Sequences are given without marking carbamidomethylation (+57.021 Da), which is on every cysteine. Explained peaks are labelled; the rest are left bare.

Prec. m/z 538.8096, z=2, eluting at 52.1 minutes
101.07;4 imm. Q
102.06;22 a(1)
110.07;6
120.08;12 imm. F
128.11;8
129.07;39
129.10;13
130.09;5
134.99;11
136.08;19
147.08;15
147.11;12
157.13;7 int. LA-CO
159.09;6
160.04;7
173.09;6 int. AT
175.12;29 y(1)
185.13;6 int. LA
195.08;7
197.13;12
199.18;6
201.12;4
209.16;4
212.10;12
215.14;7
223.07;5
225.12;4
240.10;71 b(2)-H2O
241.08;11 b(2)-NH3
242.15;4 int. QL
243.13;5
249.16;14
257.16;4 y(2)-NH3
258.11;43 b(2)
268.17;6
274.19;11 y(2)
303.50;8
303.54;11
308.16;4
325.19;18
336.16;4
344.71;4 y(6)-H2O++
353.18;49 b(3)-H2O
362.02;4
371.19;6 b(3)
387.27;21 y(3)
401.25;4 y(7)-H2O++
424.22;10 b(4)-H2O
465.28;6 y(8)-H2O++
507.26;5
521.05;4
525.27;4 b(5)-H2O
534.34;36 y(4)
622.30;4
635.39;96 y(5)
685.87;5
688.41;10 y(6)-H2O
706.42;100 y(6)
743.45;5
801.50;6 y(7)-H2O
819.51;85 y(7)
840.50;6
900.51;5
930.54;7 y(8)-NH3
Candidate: EQLATFLVR
ID confidence: very strong
Runners-up: none found
Molecular formula: C49H81N13O14
Backbone bonds with an ion: 7 of 8
Measured neutral mass: 1075.605 Da

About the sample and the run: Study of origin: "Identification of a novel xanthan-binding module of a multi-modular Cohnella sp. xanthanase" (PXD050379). Species of origin: Cohnella sp. Proteins were digested with trypsin. Instrument used: Q Exactive HF. Fragmentation used: HCD.